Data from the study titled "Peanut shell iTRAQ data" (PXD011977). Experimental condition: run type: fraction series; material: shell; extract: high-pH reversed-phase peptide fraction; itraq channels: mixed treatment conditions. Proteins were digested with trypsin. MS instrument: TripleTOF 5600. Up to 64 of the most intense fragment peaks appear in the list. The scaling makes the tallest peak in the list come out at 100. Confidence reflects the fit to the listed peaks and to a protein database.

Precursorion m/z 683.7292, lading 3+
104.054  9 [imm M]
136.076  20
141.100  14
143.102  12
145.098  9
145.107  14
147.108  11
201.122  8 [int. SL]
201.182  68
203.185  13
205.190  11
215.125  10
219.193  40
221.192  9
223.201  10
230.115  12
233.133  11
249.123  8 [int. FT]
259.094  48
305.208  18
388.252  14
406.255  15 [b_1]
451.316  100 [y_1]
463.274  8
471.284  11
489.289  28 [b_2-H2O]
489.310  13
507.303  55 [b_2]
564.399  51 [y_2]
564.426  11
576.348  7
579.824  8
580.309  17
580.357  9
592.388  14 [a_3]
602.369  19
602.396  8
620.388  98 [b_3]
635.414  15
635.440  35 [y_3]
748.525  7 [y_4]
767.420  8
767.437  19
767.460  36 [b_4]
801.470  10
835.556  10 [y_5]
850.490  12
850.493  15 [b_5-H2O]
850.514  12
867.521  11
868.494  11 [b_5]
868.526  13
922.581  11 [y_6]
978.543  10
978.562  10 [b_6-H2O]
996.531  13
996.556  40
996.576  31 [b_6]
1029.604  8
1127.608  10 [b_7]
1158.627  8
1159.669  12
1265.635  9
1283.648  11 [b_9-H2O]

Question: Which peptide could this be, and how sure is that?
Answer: [+304.2054]-TTIFTQMSSLAIK[+304.2054], secure

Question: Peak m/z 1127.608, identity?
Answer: The identity of the m/z 1127.608 peak is b_7: the first 7 residues (TTIFTQM), charge 1+.